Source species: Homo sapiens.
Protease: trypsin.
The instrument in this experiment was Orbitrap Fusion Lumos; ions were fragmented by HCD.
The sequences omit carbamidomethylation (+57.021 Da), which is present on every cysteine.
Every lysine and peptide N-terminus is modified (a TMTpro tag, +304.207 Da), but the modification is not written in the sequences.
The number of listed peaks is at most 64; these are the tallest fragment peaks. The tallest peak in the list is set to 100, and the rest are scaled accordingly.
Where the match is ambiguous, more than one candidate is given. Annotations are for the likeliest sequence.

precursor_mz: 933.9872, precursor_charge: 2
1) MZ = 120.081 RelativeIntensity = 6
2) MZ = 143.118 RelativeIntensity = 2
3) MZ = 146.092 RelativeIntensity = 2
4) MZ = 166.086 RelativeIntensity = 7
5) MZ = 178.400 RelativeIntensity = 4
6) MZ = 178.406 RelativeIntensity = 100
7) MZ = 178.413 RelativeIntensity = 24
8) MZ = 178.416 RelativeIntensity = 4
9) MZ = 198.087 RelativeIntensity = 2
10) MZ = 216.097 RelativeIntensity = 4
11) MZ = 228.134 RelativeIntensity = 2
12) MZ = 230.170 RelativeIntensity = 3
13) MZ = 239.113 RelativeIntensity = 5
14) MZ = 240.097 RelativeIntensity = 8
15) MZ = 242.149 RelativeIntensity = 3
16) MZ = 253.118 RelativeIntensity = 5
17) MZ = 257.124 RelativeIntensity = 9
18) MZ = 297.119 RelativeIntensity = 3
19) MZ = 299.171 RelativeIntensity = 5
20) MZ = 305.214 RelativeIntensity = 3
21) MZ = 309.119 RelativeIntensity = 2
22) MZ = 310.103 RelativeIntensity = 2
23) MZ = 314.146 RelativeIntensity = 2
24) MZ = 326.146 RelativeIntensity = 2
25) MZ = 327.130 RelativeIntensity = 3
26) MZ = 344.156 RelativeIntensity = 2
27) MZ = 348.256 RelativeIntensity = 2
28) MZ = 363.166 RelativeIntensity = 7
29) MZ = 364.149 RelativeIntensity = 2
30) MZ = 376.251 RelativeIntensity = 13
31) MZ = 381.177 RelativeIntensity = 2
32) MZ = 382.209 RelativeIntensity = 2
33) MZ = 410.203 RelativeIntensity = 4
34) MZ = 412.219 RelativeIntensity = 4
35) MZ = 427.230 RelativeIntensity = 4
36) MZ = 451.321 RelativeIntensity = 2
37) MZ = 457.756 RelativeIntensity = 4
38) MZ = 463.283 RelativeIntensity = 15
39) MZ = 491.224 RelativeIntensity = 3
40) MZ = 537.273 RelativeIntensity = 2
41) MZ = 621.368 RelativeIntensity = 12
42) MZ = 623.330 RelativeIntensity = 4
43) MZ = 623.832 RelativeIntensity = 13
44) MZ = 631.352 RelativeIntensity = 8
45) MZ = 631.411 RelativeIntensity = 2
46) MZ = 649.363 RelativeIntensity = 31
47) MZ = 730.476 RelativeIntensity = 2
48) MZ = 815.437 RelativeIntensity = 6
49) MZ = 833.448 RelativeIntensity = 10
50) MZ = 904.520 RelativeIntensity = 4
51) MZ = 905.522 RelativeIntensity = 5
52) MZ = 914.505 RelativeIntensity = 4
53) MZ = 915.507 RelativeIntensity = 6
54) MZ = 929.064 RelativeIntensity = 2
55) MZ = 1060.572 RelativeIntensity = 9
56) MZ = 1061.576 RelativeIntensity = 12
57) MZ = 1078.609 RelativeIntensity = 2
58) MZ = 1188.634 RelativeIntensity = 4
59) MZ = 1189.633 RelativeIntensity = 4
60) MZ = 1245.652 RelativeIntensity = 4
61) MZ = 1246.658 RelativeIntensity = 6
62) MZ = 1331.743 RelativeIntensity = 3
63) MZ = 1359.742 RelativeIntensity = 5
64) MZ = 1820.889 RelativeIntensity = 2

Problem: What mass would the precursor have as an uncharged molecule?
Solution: Multiplying (m/z − 1.00728) by 2 gives a neutral mass of 1865.960 Da.

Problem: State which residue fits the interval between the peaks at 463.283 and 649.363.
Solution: The two peaks differ by 186.080; this matches tryptophan (W), residue mass 186.079.

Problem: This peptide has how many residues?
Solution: 14 residues in total.

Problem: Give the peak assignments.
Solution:
166.086  y1
253.118  y2
381.177  y3
376.251  b1
463.283  b2
649.363  b3
833.448  b5
1060.572  b7
1188.634  b8
1245.652  b9
363.166  y3-H2O
364.149  y3-NH3
491.224  y4-H2O
631.352  b3-H2O
815.437  b5-H2O
914.505  b6-H2O
348.256  a1
621.368  a3
299.171  QGL internal
314.146  QQG internal
326.146  QQS-H2O internal
344.156  QQS internal
412.219  PSVQ internal
427.230  QQGL internal
120.081  F immonium
305.214  intact tag
1189.633  b8 M+1

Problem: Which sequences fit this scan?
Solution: ASWPSVQQGLQQSF
Confidence: confident, 99%
Close rivals: none found